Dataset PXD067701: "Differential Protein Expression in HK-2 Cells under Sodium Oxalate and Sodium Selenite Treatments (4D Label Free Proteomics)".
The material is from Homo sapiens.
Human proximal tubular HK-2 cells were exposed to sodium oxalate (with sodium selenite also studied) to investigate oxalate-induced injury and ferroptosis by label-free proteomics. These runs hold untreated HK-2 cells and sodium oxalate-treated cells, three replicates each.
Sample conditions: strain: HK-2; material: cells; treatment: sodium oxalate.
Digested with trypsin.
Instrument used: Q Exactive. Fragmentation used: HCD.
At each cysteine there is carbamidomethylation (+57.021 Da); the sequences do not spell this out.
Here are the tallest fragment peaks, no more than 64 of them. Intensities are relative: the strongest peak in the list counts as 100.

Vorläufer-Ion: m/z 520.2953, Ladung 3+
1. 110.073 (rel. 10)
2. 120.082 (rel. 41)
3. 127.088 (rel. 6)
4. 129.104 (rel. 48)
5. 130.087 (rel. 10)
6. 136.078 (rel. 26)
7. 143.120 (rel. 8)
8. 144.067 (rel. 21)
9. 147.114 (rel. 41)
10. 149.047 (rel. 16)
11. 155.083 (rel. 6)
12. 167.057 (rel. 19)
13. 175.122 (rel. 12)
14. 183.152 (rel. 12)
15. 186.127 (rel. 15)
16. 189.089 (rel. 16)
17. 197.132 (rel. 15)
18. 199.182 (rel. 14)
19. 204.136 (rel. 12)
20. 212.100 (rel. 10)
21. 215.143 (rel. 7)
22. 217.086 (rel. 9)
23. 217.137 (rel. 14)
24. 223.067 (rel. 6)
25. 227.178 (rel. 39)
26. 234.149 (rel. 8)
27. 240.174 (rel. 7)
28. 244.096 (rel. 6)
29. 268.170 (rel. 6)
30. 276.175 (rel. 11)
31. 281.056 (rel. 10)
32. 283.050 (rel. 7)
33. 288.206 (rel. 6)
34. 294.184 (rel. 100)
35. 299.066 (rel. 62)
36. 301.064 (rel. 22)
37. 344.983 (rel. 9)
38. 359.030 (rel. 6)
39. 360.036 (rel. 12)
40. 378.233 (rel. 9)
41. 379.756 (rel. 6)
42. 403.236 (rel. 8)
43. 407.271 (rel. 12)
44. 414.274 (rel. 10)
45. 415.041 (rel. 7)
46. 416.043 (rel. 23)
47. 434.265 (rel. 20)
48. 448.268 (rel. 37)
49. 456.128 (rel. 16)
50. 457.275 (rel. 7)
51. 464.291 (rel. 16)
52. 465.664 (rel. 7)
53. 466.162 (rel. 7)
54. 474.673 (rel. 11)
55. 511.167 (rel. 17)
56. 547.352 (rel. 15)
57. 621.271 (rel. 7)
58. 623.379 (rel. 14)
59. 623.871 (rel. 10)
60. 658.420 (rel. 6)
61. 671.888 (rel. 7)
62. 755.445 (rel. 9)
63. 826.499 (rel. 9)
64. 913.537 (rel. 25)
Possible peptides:
* DTPFGKPSDALILGK (prob. 60%)
* something else (prob. 40%)
Measured neutral mass: 1557.864 Da
Peak assignments: y1 (147.114) | y2 (204.136) | y9 (913.537) | y9(2+) (457.275) | y12(2+) (623.379) | y13(2+) (671.888) | b2 (217.086) | y1-18 (129.104) | y1-17 (130.087) | y2-18 (186.127) | y9-18(2+) (448.268) | a2 (189.089) | immonium F (120.082)